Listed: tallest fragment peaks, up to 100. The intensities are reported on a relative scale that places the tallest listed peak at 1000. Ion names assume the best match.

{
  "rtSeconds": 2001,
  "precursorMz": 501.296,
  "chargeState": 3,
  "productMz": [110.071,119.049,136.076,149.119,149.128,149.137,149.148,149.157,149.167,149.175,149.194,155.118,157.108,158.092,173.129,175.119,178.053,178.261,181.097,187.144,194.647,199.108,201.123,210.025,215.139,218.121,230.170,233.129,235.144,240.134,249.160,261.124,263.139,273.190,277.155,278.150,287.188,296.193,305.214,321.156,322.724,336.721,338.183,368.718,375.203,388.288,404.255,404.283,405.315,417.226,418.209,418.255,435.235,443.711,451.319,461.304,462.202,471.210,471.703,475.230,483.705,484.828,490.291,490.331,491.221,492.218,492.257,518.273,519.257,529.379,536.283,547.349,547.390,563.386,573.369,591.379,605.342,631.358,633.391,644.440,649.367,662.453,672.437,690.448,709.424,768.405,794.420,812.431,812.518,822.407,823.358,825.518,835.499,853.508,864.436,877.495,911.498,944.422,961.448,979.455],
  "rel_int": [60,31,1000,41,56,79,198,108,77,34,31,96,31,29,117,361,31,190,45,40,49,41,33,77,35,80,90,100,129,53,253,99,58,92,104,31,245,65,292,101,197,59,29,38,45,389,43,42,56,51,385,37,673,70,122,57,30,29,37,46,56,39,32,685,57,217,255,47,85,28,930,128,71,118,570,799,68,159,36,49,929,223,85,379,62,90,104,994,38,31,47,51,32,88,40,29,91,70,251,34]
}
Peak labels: Imm-Y (136.076), y1-H2O (157.108), y1-NH3 (158.092), internal-TV-CO (173.129), y1 (175.119), internal-TP-H2O (181.097), internal-LT-CO (187.144), internal-TP (199.108), internal-TV (201.123), internal-LT (215.139), y3++ (218.121), internal-PY-CO (233.129), internal-VY-CO (235.144), internal-YL-CO (249.160), internal-PY (261.124), internal-VY (263.139), internal-YL (277.155), b3-H2O++ (287.188), b3++ (296.193), tag ion (305.214), y2-NH3 (321.156), b4-H2O++ (336.721), y2 (338.183), a1 (405.315), y3-H2O (417.226), y3-NH3 (418.209), b5-H2O++ (418.255), y3 (435.235), b2 (490.331), y4-H2O (518.273), y4-NH3 (519.257), y4 (536.283), a3 (563.386), b3-H2O (573.369), b3 (591.379), y5-H2O (631.358), y5 (649.367), a4 (662.453), b4-H2O (672.437), b4 (690.448), y6-H2O (794.420), y6 (812.431), a5 (825.518), b5-H2O (835.499), b5 (853.508), y7 (911.498)
Candidate peptides:
1. K[+304.2071]GTVYLTPYR, 0.98
Modified residues: a TMTpro tag on K1
Bonds covered: 8 of 9
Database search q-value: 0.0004
From protein: WW domain-binding protein 2 (Wbp2, P97765)
Location: 47-56
Observed mass: 1500.866 Da

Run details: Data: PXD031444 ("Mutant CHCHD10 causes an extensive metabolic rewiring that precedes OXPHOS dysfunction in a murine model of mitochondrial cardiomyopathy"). Organism: Mus musculus. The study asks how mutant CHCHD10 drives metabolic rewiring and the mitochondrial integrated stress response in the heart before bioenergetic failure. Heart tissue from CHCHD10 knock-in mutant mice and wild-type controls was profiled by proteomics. Sample conditions: material: heart. Digestion was done with trypsin. Peptides were fragmented with HCD and the spectra were recorded on Orbitrap Fusion Lumos.